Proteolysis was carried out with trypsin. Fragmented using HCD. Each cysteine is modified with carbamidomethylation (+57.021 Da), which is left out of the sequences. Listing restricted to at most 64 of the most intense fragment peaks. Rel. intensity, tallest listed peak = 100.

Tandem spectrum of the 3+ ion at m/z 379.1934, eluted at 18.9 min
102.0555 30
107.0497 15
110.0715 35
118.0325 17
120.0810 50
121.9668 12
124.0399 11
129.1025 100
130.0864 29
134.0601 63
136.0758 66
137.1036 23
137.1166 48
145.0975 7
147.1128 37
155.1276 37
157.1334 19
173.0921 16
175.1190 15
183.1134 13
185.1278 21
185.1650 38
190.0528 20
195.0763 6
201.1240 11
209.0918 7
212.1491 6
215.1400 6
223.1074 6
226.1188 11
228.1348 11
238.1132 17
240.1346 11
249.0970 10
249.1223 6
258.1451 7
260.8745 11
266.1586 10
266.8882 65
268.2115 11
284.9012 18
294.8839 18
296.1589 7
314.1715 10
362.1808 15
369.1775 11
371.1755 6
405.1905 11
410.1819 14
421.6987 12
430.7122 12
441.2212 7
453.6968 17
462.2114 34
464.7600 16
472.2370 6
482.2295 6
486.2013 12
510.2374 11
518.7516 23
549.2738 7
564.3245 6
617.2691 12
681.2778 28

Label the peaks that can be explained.
y1 = 147.1128; y5 = 681.2778; y6²⁺ = 405.1905; y7²⁺ = 462.2114; y8²⁺ = 518.7516; b7²⁺ = 430.7122; y1-H2O = 129.1025; y1-NH3 = 130.0864; y2-H2O = 258.1451; y7-NH3²⁺ = 453.6968; y8-NH3²⁺ = 510.2374; a2 = 185.1650; imm. E = 102.0555

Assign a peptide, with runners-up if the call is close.
VLNKEEM[Oxidation]EK
Chance of being right: 99%

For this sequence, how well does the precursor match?
The error is -0.6 ppm relative to the theoretical m/z of 379.1936.